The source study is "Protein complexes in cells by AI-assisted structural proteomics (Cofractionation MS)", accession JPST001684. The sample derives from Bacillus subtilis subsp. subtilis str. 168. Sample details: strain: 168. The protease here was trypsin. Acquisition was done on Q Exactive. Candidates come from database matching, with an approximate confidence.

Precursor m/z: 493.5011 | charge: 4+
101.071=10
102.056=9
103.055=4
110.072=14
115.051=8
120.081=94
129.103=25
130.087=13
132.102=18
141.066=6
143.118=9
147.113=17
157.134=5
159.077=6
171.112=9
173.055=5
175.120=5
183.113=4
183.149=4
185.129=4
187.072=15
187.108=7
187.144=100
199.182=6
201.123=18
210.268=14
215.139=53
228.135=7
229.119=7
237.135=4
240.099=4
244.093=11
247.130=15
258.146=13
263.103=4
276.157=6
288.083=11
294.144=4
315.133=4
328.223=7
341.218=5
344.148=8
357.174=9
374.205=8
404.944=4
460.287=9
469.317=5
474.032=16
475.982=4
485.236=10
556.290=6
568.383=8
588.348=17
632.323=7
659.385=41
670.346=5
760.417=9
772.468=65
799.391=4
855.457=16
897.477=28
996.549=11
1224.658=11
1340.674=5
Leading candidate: LGGEQFDIDVHKDQIEK
Match confidence: 0.99
Error: +0.4 ppm | Matched intensity: 39% | Bond coverage: 12 of 16 | Source protein: Uncharacterized protein YvbH (yvbH, O32245) | Protein positions: 105-121 | Protein's organism: Bacillus subtilis
Fragment annotation: 120.08 is imm. F | 897.48 is y7 | 129.10 is y1-H2O | 147.11 is y1 | 110.07 is imm. H | 258.15 is y2-H2O | 130.09 is y1-NH3 | 996.55 is y8 | 244.09 is int. GGE | 1224.66 is y10 | 485.24 is b5 | 101.07 is imm. Q | 357.17 is b4 | 760.42 is y6 | 171.11 is b2 | 143.12 is a2 | 102.06 is imm. E | 344.15 is int. DID | 228.14 is b3 | 632.32 is y5 | 276.16 is y2 | 556.29 is y9^2+ | 670.35 is b12^2+ | 799.39 is y13-NH3^2+